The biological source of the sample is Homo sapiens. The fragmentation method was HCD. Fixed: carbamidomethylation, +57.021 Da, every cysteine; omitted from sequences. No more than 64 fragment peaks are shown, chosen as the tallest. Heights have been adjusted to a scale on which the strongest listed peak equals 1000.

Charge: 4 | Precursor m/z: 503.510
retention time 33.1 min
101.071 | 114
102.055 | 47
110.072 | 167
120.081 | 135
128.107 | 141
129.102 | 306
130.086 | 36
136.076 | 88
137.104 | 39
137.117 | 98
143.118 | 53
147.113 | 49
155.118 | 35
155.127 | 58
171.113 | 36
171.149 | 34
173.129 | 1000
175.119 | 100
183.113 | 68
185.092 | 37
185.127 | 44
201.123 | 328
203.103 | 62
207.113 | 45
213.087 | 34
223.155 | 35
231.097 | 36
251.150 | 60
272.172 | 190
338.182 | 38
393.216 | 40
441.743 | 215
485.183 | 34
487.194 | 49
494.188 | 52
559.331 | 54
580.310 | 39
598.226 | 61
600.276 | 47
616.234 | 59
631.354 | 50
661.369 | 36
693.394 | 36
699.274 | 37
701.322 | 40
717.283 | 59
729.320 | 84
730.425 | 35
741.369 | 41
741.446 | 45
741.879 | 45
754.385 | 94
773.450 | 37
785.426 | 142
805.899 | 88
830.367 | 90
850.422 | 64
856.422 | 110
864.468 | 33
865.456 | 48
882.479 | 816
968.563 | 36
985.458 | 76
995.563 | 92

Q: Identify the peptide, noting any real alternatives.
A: TVVTEDFSHLPPEQQRK (99%)

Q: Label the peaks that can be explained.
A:
mz,ion
147.113,y1
559.331,y4
785.426,y6
393.216,y6^2
882.479,y7
441.743,y7^2
995.563,y8
805.899,y13^2
856.422,y14^2
201.123,b2
129.102,y1-H2O
130.086,y1-NH3
864.468,y7-H2O
865.456,y7-NH3
183.113,b2-H2O
173.129,a2
203.103,internal TE-CO
213.087,internal TE-H2O
223.155,internal HL-CO
231.097,internal TE
251.150,internal HL
338.182,internal SHL
487.194,internal DFSH
101.071,imm Q
102.055,imm E
110.072,imm H
120.081,imm F